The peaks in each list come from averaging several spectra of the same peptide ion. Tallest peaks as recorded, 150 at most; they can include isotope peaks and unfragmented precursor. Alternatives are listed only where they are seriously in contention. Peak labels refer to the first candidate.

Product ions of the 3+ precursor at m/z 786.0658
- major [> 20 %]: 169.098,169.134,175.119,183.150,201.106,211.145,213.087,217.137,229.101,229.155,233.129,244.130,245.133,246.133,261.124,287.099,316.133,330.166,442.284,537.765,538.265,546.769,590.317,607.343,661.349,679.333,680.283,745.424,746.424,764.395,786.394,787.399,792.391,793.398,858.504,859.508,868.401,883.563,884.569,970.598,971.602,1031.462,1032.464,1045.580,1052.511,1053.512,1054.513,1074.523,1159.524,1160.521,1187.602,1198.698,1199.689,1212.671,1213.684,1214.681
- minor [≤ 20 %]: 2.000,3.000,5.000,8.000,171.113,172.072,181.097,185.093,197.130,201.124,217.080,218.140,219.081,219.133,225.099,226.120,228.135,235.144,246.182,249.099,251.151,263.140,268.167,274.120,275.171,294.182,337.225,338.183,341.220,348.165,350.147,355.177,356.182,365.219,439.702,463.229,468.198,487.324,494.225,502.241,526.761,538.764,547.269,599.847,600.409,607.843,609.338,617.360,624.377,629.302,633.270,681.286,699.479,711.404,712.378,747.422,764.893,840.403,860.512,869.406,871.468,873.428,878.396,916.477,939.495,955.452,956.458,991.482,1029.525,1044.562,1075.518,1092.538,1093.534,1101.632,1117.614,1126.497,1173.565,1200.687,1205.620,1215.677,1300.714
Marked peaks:
  246.182 y2+
  590.317 y6+
  661.349 y7+
  792.391 y8+
  955.452 y9+
  1052.511 y10+
  526.761 y10++
  249.099 b2+
  350.147 b3+
  463.229 b4+
  878.396 b7+
  439.702 b7++
  991.482 b8+
  1092.538 b9+
  546.769 b9++
  1205.620 b10+
  229.155 y2-NH3+
  502.241 y5-NH3+
  1074.523 b9-H2O+
  537.765 b9-H2O++
  1187.602 b10-H2O+
  274.120 int(MAA)
  538.265 b9-H2O++ isotope
  538.764 b9-H2O++ 2nd isotope
  547.269 b9++ isotope
  793.398 y8+ isotope
  956.458 y9+ isotope
  1053.512 y10+ isotope
  1054.513 y10+ 2nd isotope
  1075.518 b9-H2O+ isotope
  1093.534 b9+ isotope
First choice: E[-18.0106]HTLFMHLTLVPYMAASGEVK
How sure: 99%
Mods: cyclisation to pyroglutamate on E1
Chemical formula: C108H166N26O29S2
Monoisotopic mass: 2355.1755 Da
Intensity explained: 23%
Protein match: CTP synthase (pyrG, P0A7E5)
Position in protein: 167-187
Residues whose order the peaks leave open: E1-H2, F5-H7, A16-E19, V20-K21

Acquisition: The material is from Escherichia coli. Fragment ions were generated by HCD.